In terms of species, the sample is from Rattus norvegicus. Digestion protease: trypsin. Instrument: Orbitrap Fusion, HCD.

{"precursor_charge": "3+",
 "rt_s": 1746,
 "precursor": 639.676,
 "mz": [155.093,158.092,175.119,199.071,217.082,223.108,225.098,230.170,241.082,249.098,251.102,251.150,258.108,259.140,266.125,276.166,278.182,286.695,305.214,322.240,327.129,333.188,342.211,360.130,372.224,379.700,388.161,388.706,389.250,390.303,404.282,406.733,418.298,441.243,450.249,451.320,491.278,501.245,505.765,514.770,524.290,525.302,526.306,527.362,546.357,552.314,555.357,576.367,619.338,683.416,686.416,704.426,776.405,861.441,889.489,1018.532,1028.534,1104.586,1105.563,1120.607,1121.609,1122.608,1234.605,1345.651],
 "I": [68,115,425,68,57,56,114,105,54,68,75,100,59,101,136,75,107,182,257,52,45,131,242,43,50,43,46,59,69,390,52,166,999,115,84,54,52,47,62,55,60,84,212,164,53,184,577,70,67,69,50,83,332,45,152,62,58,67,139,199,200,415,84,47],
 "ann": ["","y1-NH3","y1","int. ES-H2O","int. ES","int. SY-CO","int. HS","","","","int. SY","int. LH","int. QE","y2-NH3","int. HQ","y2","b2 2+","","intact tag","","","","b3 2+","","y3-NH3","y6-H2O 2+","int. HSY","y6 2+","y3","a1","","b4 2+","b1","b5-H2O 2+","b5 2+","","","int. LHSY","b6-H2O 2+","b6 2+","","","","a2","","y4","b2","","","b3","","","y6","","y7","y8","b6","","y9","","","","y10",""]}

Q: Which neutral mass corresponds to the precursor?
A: Multiplying (m/z − 1.00728) by 3 gives a neutral mass of 1916.006 Da.

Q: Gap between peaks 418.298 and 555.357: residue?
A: The separation is 137.059, consistent with histidine (H) at residue mass 137.059.

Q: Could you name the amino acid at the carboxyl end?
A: Arginine, written R.

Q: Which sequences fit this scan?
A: [TMTpro]-IHQESELHSYLTR
Estimated confidence: 0.99